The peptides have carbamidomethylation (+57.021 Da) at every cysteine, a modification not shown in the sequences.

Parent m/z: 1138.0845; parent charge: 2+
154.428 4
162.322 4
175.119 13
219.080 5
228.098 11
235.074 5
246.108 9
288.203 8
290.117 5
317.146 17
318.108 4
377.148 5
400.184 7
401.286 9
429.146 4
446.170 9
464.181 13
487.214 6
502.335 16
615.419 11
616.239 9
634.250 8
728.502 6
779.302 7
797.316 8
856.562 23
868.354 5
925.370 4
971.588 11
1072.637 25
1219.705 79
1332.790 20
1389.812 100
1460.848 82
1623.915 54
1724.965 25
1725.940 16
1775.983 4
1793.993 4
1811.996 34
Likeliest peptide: SSAAM[+15.9949]STYAGIFTDQLLTLLR (0.99)
Precursor error: -0.9 ppm | Matched intensity: 93% | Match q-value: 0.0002 | Source protein: Apolipoprotein C-II (Apoc2, Q05020) | Location: 75-95 | Residues the ladder does not order: S1-A3
Assigned peaks:
154.428 4 unassigned
162.322 4 unassigned
175.119 13 y1
219.080 5 int. AM[+15.9949]
228.098 11 b3-H2O
235.074 5 int. M[+15.9949]S
246.108 9 b3
288.203 8 y2
290.117 5 int. AAM[+15.9949]
317.146 17 b4
318.108 4 unassigned
377.148 5 int. SAAM[+15.9949]
400.184 7 b5-CH4SO
401.286 9 y3
429.146 4 unassigned
446.170 9 b5-H2O
464.181 13 b5
487.214 6 b6-CH4SO
502.335 16 y4
615.419 11 y5
616.239 9 unassigned
634.250 8 b7-H2O
728.502 6 y6
779.302 7 unassigned
797.316 8 b8-H2O
856.562 23 y7
868.354 5 b9-H2O
925.370 4 b10-H2O
971.588 11 y8
1072.637 25 y9
1219.705 79 y10
1332.790 20 y11
1389.812 100 y12
1460.848 82 y13
1623.915 54 y14
1724.965 25 y15
1725.940 16 unassigned
1775.983 4 unassigned
1793.993 4 y16-H2O
1811.996 34 y16

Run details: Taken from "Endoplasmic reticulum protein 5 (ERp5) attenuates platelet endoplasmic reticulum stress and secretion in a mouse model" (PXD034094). In terms of species, the sample is from Mus musculus. Proteins were proteolysed with trypsin. The measurements used Q Exactive HF as the mass spectrometer and HCD for fragmentation.